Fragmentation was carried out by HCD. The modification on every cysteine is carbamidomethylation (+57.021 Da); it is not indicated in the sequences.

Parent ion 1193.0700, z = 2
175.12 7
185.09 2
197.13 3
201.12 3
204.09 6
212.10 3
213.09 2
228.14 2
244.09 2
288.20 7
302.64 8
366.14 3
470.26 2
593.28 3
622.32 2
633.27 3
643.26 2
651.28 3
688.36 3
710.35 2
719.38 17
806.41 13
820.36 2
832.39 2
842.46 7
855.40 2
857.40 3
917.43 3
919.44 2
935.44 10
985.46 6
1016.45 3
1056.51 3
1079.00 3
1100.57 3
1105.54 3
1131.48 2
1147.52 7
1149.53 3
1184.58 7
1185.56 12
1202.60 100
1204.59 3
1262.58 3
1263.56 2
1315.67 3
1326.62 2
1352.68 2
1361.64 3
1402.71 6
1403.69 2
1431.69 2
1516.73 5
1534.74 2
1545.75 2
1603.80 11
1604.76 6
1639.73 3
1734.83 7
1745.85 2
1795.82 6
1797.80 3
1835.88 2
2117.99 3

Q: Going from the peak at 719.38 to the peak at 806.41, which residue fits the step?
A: The difference is 87.03, which corresponds to serine (S), residue mass 87.03.

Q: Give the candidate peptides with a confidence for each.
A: MDVGFTMSNSIPGIESPFEQAK
Match probability: 90%

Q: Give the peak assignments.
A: [(622.32, "y_5"), (719.38, "y_6"), (806.41, "y_7"), (935.44, "y_8"), (1105.54, "y_10"), (1202.60, "y_11"), (1315.67, "y_12"), (1402.71, "y_13"), (1603.80, "y_15"), (1734.83, "y_16"), (1835.88, "y_17"), (651.28, "b_6"), (201.12, "y_2-NH3"), (917.43, "y_8-H2O"), (1184.58, "y_11-H2O"), (1185.56, "y_11-NH3"), (633.27, "b_6-H2O"), (1262.58, "b_12-H2O"), (1263.56, "b_12-NH3"), (185.09, "internal SP")]

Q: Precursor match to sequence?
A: With a calculated m/z of 1193.0587, the error comes to +9.5 ppm.

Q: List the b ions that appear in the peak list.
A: b6.